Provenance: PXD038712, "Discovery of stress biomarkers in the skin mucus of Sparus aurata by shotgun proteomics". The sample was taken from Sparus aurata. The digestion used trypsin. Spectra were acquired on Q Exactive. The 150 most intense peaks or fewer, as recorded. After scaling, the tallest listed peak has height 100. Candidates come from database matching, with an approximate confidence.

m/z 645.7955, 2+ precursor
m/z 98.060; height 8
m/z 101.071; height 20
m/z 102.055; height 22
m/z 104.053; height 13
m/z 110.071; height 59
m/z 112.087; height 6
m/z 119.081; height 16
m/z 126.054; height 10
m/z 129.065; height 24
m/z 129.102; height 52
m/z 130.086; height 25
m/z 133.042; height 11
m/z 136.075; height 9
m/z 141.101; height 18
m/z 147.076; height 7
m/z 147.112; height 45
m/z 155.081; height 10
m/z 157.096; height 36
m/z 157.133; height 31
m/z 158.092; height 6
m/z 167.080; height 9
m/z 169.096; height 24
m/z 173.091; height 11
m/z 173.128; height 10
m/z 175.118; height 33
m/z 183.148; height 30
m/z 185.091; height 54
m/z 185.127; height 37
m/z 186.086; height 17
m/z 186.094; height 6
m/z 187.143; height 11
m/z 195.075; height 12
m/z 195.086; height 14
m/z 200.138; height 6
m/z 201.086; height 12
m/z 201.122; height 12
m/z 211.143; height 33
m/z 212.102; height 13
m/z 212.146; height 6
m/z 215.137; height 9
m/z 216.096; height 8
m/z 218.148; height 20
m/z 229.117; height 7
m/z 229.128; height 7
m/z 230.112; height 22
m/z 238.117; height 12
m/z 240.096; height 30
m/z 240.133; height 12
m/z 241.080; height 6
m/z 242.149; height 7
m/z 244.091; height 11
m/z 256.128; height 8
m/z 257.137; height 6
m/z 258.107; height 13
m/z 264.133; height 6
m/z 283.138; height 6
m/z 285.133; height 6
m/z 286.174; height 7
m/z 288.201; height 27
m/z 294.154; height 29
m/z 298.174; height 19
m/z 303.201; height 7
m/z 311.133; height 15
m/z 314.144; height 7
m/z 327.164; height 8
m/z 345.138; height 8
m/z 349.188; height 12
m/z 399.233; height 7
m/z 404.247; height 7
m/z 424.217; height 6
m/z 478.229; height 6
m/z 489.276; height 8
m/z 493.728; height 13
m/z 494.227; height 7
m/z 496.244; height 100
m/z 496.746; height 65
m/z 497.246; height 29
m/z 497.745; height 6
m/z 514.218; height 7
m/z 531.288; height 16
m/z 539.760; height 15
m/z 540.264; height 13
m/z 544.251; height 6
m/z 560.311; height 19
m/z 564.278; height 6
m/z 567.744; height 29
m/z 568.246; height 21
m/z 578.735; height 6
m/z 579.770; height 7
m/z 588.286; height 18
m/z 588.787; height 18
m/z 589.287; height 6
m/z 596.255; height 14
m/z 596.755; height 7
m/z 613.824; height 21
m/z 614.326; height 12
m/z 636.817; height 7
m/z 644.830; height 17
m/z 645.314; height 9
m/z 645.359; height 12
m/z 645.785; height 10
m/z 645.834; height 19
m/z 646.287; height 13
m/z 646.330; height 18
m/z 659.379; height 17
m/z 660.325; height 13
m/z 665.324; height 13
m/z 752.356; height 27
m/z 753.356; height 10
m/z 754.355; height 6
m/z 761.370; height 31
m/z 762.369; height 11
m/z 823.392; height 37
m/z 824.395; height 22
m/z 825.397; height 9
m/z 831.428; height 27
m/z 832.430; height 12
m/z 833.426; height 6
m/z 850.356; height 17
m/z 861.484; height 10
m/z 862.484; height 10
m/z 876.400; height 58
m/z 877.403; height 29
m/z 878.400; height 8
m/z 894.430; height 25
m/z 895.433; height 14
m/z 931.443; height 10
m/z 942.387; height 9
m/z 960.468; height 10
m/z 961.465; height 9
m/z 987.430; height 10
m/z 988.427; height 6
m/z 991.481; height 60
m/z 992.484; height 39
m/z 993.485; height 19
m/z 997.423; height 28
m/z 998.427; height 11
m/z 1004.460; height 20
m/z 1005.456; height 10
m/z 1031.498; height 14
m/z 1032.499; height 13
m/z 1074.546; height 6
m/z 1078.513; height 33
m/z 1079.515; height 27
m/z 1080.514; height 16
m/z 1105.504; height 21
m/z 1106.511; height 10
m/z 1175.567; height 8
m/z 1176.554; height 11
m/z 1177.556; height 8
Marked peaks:
y1: 147.112
y2: 218.148
y3: 349.188
y4: 478.229
y7: 850.356
y8: 997.423
y9(2+): 567.744
y10(2+): 596.255
b2: 157.096
b3: 294.154
b8: 942.387
y1-17: 130.086
y2-18: 200.138
y2-17: 201.122
a2: 129.102
precursor(2+): 645.785
imm(E): 102.055
imm(M): 104.053
imm(H): 110.071
y9(2+) iso1: 568.246
y10(2+) iso1: 596.755
precursor(2+) iso1: 646.287
y8 iso1: 998.427
Proposed sequence: VGHFNEEEMAK
Estimated probability: 0.99
Elemental formula: C55H83N15O19S | Explained intensity: 20% | Taxon: Sparus aurata | Order not fixed by the main ion series: N5-E7